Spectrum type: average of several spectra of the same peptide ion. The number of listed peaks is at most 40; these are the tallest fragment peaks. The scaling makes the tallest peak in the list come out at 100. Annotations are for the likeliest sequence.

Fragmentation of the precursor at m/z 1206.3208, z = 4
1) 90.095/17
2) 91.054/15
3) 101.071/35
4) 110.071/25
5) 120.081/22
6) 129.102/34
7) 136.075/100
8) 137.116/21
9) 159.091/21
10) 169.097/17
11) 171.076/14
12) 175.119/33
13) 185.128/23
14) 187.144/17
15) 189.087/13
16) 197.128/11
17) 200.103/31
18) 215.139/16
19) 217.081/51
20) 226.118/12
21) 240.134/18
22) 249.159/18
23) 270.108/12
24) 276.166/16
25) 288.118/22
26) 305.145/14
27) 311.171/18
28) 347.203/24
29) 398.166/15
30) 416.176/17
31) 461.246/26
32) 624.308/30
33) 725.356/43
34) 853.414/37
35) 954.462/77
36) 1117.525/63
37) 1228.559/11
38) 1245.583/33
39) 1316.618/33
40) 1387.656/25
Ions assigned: {"imm. Y": 136.075, "y8": 954.462, "y9": 1117.525, "b2": 217.081, "y6": 725.356, "y7": 853.414, "imm. Q": 101.071, "y1": 175.119, "y10": 1245.583, "y11": 1316.618, "int AQ": 200.103, "y5": 624.308, "y4": 461.246, "y12": 1387.656, "y3": 347.203, "int LA": 185.128, "b3": 288.118, "b4": 416.176, "y2": 276.166, "b4-H2O": 398.166, "a2": 189.087, "b3-H2O": 270.108, "y10-NH3": 1228.559}
Rank 1: TDAQNTAAYIGNGDRAETYTGGLKYDANNIYLAAQYTQTYNATR - good
Monoisotopic mass: 4821.2543 Da | Matched intensity: 71% | Bonds covered: 15 of 43 | Source protein: Outer membrane porin C (ompC, P06996) | Protein's organism: Escherichia coli | Order not shown by the fragments: T1-D2, N5-L32

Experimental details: Organism: Escherichia coli. Acquired with HCD fragmentation.